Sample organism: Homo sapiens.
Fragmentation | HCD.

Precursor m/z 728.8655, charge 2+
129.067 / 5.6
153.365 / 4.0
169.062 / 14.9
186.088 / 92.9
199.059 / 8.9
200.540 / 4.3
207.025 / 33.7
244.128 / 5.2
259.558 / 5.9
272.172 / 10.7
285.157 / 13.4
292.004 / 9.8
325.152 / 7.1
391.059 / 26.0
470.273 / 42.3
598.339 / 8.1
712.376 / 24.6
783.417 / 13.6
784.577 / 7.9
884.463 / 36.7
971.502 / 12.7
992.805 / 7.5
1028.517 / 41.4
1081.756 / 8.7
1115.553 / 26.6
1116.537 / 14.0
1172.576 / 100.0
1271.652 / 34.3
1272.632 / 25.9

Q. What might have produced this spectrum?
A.
- GQVGSGSTANQPTPR | 0.99

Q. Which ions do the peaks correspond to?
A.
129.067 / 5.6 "n/a"
153.365 / 4.0 "n/a"
169.062 / 14.9 "b2-NH3"
186.088 / 92.9 "b2"
199.059 / 8.9 "n/a"
200.540 / 4.3 "n/a"
207.025 / 33.7 "n/a"
244.128 / 5.2 "int VGS"
259.558 / 5.9 "n/a"
272.172 / 10.7 "y2"
285.157 / 13.4 "b3"
292.004 / 9.8 "n/a"
325.152 / 7.1 "b4-NH3"
391.059 / 26.0 "n/a"
470.273 / 42.3 "y4"
598.339 / 8.1 "y5"
712.376 / 24.6 "y6"
783.417 / 13.6 "y7"
784.577 / 7.9 "n/a"
884.463 / 36.7 "y8"
971.502 / 12.7 "y9"
992.805 / 7.5 "n/a"
1028.517 / 41.4 "y10"
1081.756 / 8.7 "n/a"
1115.553 / 26.6 "y11"
1116.537 / 14.0 "n/a"
1172.576 / 100.0 "y12"
1271.652 / 34.3 "y13"
1272.632 / 25.9 "n/a"

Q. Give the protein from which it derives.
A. RCC1 and BTB domain-containing protein 1 (RCBTB1, Q8NDN9), residues 158 to 172.

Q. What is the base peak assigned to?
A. The peak at m/z 1172.576 belongs to y12, i.e. the last 12 residues (GSGSTANQPTPR), charge 1+.